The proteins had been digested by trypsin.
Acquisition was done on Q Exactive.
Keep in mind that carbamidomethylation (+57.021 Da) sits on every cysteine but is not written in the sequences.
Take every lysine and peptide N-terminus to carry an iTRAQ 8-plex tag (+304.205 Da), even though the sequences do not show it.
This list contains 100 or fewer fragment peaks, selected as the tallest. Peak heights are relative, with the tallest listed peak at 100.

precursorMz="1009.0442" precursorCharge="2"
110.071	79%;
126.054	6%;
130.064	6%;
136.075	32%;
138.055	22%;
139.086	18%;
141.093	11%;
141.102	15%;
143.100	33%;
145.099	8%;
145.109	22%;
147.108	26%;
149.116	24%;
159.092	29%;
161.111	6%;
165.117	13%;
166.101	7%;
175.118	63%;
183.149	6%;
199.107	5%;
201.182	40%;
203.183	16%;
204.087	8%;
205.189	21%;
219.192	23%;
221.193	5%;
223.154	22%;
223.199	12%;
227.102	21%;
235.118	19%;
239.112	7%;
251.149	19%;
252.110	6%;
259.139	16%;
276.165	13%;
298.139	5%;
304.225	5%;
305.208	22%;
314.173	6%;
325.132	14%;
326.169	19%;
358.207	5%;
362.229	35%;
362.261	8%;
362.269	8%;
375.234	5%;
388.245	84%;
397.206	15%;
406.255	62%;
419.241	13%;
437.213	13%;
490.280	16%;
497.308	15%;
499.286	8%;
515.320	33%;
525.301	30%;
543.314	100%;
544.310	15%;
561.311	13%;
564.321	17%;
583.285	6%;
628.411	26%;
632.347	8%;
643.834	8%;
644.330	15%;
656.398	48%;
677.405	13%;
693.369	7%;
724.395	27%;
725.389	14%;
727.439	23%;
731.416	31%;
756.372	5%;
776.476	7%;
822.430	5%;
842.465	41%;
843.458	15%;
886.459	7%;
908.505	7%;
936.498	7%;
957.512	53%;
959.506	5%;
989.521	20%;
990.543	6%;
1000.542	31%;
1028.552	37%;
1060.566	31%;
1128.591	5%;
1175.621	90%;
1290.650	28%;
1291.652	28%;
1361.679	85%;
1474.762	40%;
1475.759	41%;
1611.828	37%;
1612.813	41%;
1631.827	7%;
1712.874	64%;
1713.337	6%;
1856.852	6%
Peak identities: no ion series assigned
ID: not identified